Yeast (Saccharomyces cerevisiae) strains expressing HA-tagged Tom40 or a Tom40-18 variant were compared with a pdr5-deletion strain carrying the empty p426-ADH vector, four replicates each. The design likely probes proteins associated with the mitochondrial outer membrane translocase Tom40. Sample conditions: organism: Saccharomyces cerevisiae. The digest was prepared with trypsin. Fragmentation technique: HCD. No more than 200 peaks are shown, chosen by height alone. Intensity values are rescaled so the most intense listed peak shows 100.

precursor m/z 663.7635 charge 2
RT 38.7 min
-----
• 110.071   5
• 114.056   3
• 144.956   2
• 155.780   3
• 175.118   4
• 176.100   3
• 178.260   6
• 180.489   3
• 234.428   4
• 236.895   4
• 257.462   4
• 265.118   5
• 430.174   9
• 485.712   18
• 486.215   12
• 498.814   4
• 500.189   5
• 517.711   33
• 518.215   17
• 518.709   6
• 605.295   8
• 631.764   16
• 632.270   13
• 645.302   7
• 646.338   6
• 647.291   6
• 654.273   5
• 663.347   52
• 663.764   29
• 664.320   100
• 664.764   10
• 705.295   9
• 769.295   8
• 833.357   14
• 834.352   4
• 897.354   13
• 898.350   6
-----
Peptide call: YEHQDMNM[+15.9949]SR (55%) / YEHQDM[+15.9949]NMSR (45%)
Observed mass: 1325.512 Da
Annotation, taking the likeliest candidate: 517.71 y8^2+, 663.76 precursor^2+, 485.71 y8-CH4SO^2+, 518.22 y8^2+ iso1, 631.76 precursor-CH4SO^2+, 833.36 y7-CH4SO, 897.35 y7, 632.27 precursor-CH4SO^2+ iso1, 486.22 y8-CH4SO^2+ iso1, 705.30 y6-CH4SO, 430.17 b3, 769.30 y6, 898.35 y7 iso1, 110.07 immonium H, 654.27 y5, 265.12 a2, 175.12 y1